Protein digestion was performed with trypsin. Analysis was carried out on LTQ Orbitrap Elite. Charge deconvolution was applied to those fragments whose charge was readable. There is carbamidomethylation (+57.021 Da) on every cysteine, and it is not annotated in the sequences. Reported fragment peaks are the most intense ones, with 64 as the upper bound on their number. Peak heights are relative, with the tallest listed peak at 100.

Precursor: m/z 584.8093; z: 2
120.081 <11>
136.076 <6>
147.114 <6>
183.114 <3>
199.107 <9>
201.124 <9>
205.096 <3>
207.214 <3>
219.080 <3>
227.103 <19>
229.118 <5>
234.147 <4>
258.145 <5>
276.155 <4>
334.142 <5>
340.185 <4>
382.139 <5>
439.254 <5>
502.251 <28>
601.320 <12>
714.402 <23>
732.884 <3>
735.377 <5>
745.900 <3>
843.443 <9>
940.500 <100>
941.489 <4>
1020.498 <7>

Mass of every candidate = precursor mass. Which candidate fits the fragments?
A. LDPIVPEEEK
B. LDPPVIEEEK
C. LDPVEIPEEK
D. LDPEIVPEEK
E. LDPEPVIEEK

Option D: LDPEIVPEEK.

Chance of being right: 0.99
Fragment ions: 147.114 is y1; 199.107 is PE-CO internal; 201.124 is a2; 227.103 is PE internal; 229.118 is b2; 258.145 is y2-H2O; 276.155 is y2; 340.185 is PEI internal; 439.254 is PEIV internal; 502.251 is y4; 601.320 is y5; 714.402 is y6; 843.443 is y7; 940.500 is y8